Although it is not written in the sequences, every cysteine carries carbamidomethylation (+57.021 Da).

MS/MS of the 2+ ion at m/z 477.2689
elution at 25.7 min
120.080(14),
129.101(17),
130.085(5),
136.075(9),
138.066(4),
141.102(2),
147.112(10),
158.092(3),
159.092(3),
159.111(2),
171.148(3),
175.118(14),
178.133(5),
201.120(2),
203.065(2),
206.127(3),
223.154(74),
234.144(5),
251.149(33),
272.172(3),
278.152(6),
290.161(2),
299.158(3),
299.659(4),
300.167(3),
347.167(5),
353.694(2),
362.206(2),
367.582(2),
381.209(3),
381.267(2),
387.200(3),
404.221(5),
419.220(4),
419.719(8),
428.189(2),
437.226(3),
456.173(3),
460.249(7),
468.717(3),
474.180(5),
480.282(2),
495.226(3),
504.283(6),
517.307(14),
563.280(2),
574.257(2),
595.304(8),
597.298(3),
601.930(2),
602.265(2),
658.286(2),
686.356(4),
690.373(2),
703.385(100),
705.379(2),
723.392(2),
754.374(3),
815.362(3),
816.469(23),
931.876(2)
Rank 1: HIWLSAAR
ID confidence: confident
Error: -1.1 ppm; Backbone bonds with an ion: 5 of 7; Organism: Caenorhabditis elegans
Fragment ions: 703.385 -> y6+ | 223.154 -> a2+ | 251.149 -> b2+ | 816.469 -> y7+ | 175.118 -> y1+ | 517.307 -> y5+ | 404.221 -> y4+ | 686.356 -> y6-NH3+ | 419.220 -> b3-H2O+ | 300.167 -> y3-NH3+ | 437.226 -> b3+ | 158.092 -> y1-NH3+ | 159.092 -> immonium W | 381.209 -> b7-H2O++ | 387.200 -> y4-NH3+ | 201.120 -> internal LS | 690.373 -> b6-H2O+

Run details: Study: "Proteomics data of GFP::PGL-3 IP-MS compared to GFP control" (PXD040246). Sample species: Caenorhabditis elegans. The sample: material: embryos; treatment: heat stress (26 °C); extract: GFP-Trap immunoprecipitation. The protease used was trypsin. For these measurements the instrument was Orbitrap Exploris 480 and fragmentation was done by HCD.